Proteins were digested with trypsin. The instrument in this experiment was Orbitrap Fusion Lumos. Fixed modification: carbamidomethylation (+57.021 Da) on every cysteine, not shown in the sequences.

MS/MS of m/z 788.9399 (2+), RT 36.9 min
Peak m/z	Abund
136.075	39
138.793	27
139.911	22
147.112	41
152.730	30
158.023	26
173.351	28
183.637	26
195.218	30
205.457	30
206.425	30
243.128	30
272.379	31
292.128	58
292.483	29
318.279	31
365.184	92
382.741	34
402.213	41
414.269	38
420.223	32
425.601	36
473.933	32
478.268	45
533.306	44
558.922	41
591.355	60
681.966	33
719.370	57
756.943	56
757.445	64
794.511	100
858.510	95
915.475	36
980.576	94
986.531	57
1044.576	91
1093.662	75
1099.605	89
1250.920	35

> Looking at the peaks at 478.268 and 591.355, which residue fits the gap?
Observed 113.087, residue mass 113.084, matched to leucine or isoleucine (L/I).

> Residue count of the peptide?
Peptide length = 14 residues.

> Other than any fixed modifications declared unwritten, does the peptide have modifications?
Yes: oxidation on M12.

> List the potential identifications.
KYQIADPAVLIM(ox)AK (near certain)

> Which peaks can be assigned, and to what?
immonium Y = 136.075 | y1+ = 147.112 | int. YQ = 292.128 | y3+ = 365.184 | b3-H2O+ = 402.213 | y4-CH4SO+ = 414.269 | b3+ = 420.223 | y4+ = 478.268 | b4+ = 533.306 | y5+ = 591.355 | b6+ = 719.370 | precursor-CH4SO++ = 756.943 | precursor-CH4SO++ iso1 = 757.445 | y8-CH4SO+ = 794.511 | y8+ = 858.510 | y10-CH4SO+ = 980.576 | b9+ = 986.531 | y10+ = 1044.576 | y11-CH4SO+ = 1093.662 | b10+ = 1099.605

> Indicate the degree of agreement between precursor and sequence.
Theoretical m/z = 788.9420, thus error = -2.7 ppm.